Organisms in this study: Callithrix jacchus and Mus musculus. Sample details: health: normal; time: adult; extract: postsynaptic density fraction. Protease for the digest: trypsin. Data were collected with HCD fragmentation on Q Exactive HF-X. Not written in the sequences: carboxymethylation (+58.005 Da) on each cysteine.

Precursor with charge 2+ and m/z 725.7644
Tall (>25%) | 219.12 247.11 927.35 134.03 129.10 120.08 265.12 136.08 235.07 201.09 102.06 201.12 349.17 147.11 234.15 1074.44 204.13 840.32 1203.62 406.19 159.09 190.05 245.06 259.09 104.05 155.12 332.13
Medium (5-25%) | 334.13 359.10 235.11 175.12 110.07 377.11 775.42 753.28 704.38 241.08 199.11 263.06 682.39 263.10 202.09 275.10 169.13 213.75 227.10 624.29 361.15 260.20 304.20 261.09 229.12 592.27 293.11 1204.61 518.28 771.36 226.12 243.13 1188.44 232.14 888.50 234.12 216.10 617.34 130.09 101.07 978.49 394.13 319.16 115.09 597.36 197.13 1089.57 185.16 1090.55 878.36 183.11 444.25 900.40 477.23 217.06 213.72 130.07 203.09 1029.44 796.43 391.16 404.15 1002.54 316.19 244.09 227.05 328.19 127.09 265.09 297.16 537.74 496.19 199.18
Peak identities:
* 120.08 = immonium F
* 129.10 = y1-H2O+
* 130.09 = y1-NH3+
* 134.03 = a1+
* 147.11 = y1+
* 159.09 = immonium W
* 204.13 = y2+
* 235.07 = a2+
* 245.06 = b2-H2O+
* 263.06 = b2+
* 319.16 = y3+
* 359.10 = b3-H2O+
* 377.11 = b3+
* 406.19 = y4+
* 592.27 = y5+
* 753.28 = y6+
* 840.32 = y7+
* 927.35 = y8+
* 1188.44 = y10+
Candidates, best first:
1. CTNFSSCWSDGK (prob. 0.99)
Elemental formula: C59H83N15O24S2
Theoretical neutral mass: 1449.5177 Da
Explained intensity: 28%
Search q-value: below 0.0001
Measured neutral mass: 1449.514 Da
Residues the ladder does not order: C1-T2
Further peaks fit a co-eluting peptide: M[Oxidation]VNSNLASVEELK, 2+, precursor 725.37. Ions: b2+ 247.11, y2+ 260.20, b3+ 361.15, y4+ 518.28, y6+ 704.38, y7+ 775.42, y8+ 888.50, y9+ 1002.54, y10+ 1089.57, y11+ 1203.62